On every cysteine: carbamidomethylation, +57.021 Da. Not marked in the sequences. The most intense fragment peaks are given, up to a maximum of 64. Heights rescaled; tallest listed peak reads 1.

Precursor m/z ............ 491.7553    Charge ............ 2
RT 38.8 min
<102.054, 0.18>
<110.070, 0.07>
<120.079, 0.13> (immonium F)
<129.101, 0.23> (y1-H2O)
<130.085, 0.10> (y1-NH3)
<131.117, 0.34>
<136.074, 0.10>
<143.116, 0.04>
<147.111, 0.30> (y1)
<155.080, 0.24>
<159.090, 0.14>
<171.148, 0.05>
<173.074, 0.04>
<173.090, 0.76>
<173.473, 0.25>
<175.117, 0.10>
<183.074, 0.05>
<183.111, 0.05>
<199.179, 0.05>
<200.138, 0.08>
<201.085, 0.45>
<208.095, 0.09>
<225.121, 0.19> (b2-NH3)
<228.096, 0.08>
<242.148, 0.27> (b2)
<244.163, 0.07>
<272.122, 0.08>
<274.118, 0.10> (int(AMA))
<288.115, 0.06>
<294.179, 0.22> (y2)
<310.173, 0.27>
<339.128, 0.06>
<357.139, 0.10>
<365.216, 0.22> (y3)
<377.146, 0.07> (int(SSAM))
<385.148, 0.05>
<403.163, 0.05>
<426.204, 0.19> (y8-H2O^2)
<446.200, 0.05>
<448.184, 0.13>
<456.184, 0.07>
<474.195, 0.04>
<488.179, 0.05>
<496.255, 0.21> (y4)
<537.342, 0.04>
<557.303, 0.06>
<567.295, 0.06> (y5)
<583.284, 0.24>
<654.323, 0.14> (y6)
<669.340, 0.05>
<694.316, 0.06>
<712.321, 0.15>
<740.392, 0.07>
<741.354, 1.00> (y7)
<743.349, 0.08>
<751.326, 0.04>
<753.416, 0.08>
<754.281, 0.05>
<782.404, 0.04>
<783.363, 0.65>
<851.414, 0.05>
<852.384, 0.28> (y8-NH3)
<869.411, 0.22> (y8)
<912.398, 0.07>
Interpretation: IQSSAMAFK
Probability: 99%
Modifications: none
Calculated mass: 981.4954 Da
Mass error: +0.7 ppm
Share of listed intensity explained: 40%
Cleavages seen: 8 of 8
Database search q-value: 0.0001
From protein: Transgelin (ROHU_005320, A0A498LHR2)
Organism: Labeo rohita
Measured neutral mass: 981.496 Da
Order not fixed by the main ion series: none
Probable co-eluting peptide: AEAESWYK (2+, m/z 492.23): 201.085 -> b2 | 272.122 -> b3 | 310.173 -> y2 | 583.284 -> y4 | 712.321 -> y5 | 783.363 -> y6 | 912.398 -> y7

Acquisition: Sample origin: Labeo rohita. SDS lysis, FASP trypsin digestion, C18 tip cleanup; 1 ug peptides on Easy-nLC 1200 with Orbitrap Fusion, 120 min gradient, DDA, label-free quantification. Sample conditions: material: intestine tissue; treatment: vehicle (PBS injection); time: 48 hours post infection. Protease: trypsin. The fragmentation method was HCD, and the measurements were made on Orbitrap Fusion.